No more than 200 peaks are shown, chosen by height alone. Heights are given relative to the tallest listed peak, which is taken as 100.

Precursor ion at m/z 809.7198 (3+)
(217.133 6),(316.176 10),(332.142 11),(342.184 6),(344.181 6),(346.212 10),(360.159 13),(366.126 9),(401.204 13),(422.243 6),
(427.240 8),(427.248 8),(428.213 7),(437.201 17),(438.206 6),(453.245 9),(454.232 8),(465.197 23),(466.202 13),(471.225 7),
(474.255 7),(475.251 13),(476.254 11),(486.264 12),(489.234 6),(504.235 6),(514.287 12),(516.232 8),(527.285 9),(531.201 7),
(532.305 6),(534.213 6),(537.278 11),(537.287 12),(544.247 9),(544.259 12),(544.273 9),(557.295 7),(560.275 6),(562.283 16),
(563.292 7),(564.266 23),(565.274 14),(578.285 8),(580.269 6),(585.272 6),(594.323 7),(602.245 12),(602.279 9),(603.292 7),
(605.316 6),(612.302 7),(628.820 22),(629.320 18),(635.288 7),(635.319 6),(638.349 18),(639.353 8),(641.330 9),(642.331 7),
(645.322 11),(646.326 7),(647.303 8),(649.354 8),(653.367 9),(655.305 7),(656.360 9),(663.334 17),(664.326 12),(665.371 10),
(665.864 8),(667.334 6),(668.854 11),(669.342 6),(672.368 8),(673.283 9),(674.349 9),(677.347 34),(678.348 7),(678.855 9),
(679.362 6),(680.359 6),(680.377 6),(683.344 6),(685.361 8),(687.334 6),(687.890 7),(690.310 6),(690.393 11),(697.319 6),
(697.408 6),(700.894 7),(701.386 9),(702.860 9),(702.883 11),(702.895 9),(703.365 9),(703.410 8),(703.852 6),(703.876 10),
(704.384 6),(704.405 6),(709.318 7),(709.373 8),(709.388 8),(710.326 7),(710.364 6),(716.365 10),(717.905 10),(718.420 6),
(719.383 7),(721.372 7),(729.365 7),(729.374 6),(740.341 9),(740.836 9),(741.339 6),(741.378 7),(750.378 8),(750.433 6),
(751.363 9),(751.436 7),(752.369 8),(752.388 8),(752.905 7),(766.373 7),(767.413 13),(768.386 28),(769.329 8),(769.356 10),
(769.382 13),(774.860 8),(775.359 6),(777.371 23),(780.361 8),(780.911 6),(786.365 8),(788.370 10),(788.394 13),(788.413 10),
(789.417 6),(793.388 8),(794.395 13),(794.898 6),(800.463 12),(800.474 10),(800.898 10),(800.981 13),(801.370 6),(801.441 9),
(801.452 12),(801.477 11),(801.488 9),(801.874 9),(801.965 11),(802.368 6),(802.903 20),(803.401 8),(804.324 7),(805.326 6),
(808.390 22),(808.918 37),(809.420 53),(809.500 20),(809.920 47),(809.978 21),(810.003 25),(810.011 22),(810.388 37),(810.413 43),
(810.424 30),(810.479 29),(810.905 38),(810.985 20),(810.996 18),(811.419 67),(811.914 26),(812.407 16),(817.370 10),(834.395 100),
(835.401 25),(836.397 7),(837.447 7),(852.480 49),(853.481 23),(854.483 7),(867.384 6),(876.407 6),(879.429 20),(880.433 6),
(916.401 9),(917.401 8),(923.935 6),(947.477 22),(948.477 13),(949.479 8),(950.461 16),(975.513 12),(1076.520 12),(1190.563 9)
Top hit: YSDVVLMAAESANELGNTSEAQK - 99%
Modified residues: none
Calculated monoisotopic mass: 2426.1271 Da
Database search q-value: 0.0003
Marked peaks: 346.212 (y3 +AQK), 475.251 (y4 +E), 562.283 (y5 +S), 663.334 (y6 +T), 777.371 (y7 +N), 834.395 (y8 +G), 947.477 (y9 +L), 1076.520 (y10 +E), 1190.563 (y11 +N), 774.860 (y15^2+), 366.126 (b3 +YSD), 465.197 (b4 +V), 564.266 (b5 +V), 677.347 (b6 +L), 879.429 (b8 +MA), 950.461 (b9 +A), 544.273 (y5-18), 645.322 (y6-18), 817.370 (y8-17), 801.370 (y16-18^2+), 867.384 (y17-17^2+), 923.935 (y18-17^2+), 437.201 (a4), 649.354 (a6), 401.204 (int. SDVV), 428.213 (int. ANEL), 438.206 (a4 M+1), 466.202 (b4 M+1), 565.274 (b5 M+1), 646.326 (y6-18 M+1), 678.348 (b6 M+1), 775.359 (y15^2+ M+1), 835.401 (y8 M+1), 836.397 (y8 M+2), 880.433 (b8 M+1), 948.477 (y9 M+1), 949.479 (y9 M+2)

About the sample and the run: The sample under study is from Phocaeicola dorei CL02T00C15. Sample conditions: strain: CL02T00C15; medium: SAB+ broth. Proteins were digested with trypsin. The instrument used was timsTOF Pro.